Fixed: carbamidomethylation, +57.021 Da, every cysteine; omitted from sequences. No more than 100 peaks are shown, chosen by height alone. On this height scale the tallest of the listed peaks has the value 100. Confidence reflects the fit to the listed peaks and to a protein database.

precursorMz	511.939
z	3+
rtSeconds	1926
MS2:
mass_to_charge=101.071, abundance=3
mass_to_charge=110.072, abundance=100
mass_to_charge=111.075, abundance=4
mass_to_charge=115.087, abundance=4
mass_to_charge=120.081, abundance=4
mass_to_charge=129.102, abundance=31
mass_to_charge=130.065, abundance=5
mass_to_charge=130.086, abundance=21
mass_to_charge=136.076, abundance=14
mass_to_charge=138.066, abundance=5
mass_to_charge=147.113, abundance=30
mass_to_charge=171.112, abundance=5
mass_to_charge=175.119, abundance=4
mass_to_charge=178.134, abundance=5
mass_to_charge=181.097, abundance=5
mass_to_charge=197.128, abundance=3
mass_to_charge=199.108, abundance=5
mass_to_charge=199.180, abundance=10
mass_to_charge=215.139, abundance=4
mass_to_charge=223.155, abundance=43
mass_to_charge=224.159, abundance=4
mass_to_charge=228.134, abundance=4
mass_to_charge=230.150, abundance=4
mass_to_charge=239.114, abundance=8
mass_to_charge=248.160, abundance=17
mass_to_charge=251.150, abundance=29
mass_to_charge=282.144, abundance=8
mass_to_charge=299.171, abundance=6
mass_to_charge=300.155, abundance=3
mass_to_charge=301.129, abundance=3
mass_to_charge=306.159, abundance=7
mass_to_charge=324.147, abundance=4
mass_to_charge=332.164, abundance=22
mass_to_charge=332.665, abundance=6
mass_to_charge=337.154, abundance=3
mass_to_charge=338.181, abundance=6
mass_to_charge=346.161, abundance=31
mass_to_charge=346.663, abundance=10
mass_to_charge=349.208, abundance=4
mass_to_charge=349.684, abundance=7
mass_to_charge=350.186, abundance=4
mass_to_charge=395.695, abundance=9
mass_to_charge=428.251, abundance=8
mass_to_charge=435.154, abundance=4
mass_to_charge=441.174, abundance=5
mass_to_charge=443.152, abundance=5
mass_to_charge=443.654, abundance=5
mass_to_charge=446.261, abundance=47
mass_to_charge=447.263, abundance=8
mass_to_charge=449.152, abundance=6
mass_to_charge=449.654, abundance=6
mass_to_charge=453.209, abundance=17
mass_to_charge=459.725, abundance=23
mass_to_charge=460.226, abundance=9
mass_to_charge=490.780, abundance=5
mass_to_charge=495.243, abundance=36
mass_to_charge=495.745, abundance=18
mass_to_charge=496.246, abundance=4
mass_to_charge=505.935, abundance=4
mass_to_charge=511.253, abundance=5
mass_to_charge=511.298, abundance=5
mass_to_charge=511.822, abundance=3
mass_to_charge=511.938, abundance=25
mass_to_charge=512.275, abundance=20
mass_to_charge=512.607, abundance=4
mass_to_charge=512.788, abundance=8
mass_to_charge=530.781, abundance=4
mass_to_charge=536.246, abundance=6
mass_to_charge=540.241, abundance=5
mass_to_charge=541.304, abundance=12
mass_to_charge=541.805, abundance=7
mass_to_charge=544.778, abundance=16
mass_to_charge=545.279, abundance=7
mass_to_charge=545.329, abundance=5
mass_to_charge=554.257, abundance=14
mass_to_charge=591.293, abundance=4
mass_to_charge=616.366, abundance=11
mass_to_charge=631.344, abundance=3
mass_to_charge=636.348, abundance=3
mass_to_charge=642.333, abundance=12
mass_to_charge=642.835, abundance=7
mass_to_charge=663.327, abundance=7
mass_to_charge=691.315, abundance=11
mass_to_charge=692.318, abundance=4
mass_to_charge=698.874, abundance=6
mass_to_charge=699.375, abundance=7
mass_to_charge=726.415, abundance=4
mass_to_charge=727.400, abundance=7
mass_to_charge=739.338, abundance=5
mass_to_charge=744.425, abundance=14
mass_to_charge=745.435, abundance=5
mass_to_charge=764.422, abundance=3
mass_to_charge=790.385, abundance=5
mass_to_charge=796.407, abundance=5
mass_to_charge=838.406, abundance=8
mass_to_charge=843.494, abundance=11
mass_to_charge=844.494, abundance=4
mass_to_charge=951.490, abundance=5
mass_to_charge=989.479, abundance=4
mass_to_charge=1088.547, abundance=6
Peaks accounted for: 147.113 y1, 248.160 y2, 349.208 y3, 446.261 y4, 545.329 y5, 616.366 y6, 744.425 y7, 843.494 y8, 490.780 y9^2+, 541.304 y10^2+, 642.333 y12^2+, 698.874 y13^2+, 251.150 b2, 338.181 b3, 453.209 b4, 554.257 b5, 691.315 b6, 346.161 b6^2+, 790.385 b7, 395.695 b7^2+, 459.725 b8^2+, 989.479 b9, 495.243 b9^2+, 1088.547 b10, 544.778 b10^2+, 129.102 y1-H2O, 130.086 y1-NH3, 230.150 y2-H2O, 428.251 y4-H2O, 726.415 y7-H2O, 727.400 y7-NH3, 536.246 b5-H2O, 337.154 b6-H2O^2+, 223.155 a2, 505.935 precursor-H2O^3+, 511.938 precursor^3+, 171.112 int(AV), 181.097 int(PT-H2O), 197.128 int(VP), 199.108 int(PT), 228.134 int(VQ), 239.114 int(TH), 282.144 int(PTT-H2O), 299.171 int(VQA), 300.155 int(PTT), 441.174 int(SDTH), 101.071 immonium Q, 110.072 immonium H, 111.075 immonium H 13C, 224.159 a2 13C, 346.663 b6^2+ 13C, 447.263 y4 13C, 460.226 b8^2+ 13C, 495.745 b9^2+ 13C, 496.246 b9^2+ 13C2, 512.275 precursor^3+ 13C, 512.607 precursor^3+ 13C2, 541.805 y10^2+ 13C, 545.279 b10^2+ 13C, 642.835 y12^2+ 13C, 692.318 b6 13C, 699.375 y13^2+ 13C, 745.435 y7 13C, 844.494 y8 13C
Sequence: HISDTHVQAVPTTK
Est. probability: 0.99
Modifications: none
Chemical formula: C66H108N20O22
Neutral mass: 1532.795 Da

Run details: Sample species: Homo sapiens. Recorded for this sample: material: saliva; clinical group: healthy; fraction: 8. Which fragmentation method? HCD.